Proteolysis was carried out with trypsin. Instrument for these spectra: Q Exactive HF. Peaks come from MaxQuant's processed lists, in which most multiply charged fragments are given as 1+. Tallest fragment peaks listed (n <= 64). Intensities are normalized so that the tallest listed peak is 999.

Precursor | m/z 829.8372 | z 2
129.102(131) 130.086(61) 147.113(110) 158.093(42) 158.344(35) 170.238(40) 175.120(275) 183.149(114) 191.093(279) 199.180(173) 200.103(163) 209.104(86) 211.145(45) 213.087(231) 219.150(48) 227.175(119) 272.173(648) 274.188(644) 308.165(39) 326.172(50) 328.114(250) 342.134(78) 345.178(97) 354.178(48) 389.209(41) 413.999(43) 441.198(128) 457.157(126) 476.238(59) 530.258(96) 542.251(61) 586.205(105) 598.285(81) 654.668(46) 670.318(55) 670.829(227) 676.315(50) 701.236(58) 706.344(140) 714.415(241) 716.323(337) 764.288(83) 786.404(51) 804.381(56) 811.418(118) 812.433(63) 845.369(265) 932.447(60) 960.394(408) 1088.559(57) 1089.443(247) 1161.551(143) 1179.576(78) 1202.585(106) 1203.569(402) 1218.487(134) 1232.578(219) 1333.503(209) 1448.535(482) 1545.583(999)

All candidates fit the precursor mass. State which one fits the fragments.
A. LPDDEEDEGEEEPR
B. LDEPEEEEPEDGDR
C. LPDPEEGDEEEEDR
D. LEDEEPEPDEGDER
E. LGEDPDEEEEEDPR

Candidate A. Matched b and y ion counts: 14 for A, 2 for B, 6 for C, 2 for D and 3 for E.

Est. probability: 99%
Explained peaks: {"y(1)-NH3": 158.093, "y(1)": 175.120, "a(2)": 183.149, "b(2)": 211.145, "int(PD)": 213.087, "y(2)": 272.173, "b(3)-H2O": 308.165, "b(3)": 326.172, "int(PDD)": 328.114, "b(4)": 441.198, "int(PDDE)": 457.157, "y(4)": 530.258, "int(PDDEE)": 586.205, "y(6)": 716.323, "y(13)-H2O²⁺": 764.288, "y(7)": 845.369, "y(8)": 960.394, "y(9)": 1089.443, "y(10)": 1218.487, "y(11)": 1333.503, "y(12)": 1448.535, "y(13)": 1545.583}